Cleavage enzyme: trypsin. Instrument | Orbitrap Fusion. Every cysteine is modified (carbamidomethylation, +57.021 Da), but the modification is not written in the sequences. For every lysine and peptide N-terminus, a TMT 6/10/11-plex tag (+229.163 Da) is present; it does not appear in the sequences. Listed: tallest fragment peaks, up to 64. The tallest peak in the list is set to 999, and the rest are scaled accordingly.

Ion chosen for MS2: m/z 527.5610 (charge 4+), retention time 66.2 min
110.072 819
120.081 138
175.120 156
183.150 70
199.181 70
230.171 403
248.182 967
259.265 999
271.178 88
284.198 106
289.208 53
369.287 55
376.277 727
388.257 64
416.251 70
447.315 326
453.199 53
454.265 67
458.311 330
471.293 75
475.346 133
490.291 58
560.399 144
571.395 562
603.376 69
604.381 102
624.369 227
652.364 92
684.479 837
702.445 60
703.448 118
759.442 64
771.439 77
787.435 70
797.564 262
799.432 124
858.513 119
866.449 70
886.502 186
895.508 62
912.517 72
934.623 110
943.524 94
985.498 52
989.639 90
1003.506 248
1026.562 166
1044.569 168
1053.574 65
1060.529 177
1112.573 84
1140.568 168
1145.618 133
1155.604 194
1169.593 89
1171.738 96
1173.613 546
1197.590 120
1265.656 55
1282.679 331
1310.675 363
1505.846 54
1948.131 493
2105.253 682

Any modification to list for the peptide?
No modification to report.

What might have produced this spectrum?
LGHSYVGTEHILLGLIR
Probability correct: 99%

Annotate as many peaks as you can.
110.072 -> immonium H | 175.120 -> y1 | 230.171 -> intact tag | 271.178 -> y2-NH3 | 284.198 -> int LLG | 458.311 -> y4 | 571.395 -> y5 | 624.369 -> b4 | 684.479 -> y6 | 759.442 -> a5 | 787.435 -> b5 | 797.564 -> y7 | 858.513 -> a6 | 886.502 -> b6 | 934.623 -> y8 | 943.524 -> b7 | 1026.562 -> b8-H2O | 1044.569 -> b8 | 1145.618 -> a9 | 1155.604 -> b9-H2O | 1173.613 -> b9 | 1282.679 -> a10 | 1310.675 -> b10

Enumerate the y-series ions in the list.
y1, y4, y5, y6, y7 and y8.